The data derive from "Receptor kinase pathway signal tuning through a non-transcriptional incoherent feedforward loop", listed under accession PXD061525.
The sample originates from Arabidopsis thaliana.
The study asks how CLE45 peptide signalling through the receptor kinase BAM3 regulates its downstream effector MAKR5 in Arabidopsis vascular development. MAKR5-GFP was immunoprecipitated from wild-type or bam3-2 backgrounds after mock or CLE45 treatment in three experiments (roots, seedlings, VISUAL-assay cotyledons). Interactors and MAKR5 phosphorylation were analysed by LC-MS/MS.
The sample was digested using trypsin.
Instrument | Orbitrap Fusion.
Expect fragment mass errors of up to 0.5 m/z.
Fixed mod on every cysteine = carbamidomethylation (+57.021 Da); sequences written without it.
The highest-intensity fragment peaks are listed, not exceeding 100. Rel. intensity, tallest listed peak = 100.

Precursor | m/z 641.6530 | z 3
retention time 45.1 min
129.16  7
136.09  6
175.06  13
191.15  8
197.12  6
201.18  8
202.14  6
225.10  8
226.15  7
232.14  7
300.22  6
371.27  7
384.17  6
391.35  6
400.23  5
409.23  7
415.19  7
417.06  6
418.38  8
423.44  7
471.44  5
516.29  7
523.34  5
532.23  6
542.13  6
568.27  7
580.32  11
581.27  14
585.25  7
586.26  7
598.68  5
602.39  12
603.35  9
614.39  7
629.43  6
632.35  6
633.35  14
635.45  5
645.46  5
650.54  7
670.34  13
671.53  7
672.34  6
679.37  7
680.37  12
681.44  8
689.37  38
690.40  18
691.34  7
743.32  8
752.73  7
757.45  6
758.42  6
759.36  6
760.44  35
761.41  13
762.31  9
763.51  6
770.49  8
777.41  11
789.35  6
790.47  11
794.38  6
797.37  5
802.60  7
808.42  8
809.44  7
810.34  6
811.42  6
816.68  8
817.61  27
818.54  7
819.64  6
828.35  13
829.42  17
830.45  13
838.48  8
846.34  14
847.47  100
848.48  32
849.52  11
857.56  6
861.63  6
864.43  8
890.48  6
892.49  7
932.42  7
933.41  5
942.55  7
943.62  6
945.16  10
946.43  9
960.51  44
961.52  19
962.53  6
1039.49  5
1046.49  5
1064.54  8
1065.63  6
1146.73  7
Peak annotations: y1 +R = 175.06 | y3²⁺ +LL = 201.18 | y5 +NS = 602.39 | y6 +S = 689.37 | y7 +A = 760.44 | y8 +S = 847.47 | y9 +L = 960.51 | y11 +SV = 1146.73 | y17²⁺ = 861.63 | b5 = 532.23 | b8 +ASS = 777.41 | b9 +S = 864.43 | y8-H2O = 829.42 | b6-NH3 = 586.26 | b9-H2O = 846.34 | b10-NH3 = 946.43 | y6 iso1 = 690.40 | y7 iso1 = 761.41 | y8 iso1 = 848.48 | y9 iso1 = 961.52
Proposed peptides:
#1 NSDQSASSSVLSASNSLLR [confident]
Modifications: none
Chemical formula: C76H131N25O33
Calculated monoisotopic mass: 1921.9341 Da
Share of listed intensity explained: 41%
Bonds covered: 11 of 18
Precursor neutral mass: 1921.937 Da
Stretches of unproven order: N1-S2, D3-S5, A6-S8, N15-S16